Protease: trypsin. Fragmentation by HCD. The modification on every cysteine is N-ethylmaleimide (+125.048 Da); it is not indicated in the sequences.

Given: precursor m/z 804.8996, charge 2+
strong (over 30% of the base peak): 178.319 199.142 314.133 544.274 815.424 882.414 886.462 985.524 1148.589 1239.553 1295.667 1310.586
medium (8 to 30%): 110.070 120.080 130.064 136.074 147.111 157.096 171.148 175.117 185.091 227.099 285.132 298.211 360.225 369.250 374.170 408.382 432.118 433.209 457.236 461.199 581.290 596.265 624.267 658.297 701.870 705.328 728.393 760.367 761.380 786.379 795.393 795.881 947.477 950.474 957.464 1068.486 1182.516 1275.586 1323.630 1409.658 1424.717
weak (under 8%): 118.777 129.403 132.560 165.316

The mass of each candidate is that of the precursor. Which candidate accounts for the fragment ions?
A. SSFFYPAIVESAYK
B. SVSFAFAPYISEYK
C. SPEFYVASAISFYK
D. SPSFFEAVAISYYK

The answer is C, SPEFYVASAISFYK.

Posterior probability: 0.99
Peak identities: 147.11 [y1]; 457.24 [y3]; 544.27 [y4]; 728.39 [y6]; 815.42 [y7]; 886.46 [y8]; 985.52 [y9]; 1148.59 [y10]; 1295.67 [y11]; 1424.72 [y12]; 761.38 [y13^2+]; 185.09 [b2]; 314.13 [b3]; 461.20 [b4]; 624.27 [b5]; 705.33 [b6-H2O]; 157.10 [a2]; 433.21 [a4]; 596.27 [a5]; 795.88 [parent-H2O^2+]; 227.10 [internal PE]; 374.17 [internal PEF]; 120.08 [imm. F]; 136.07 [imm. Y]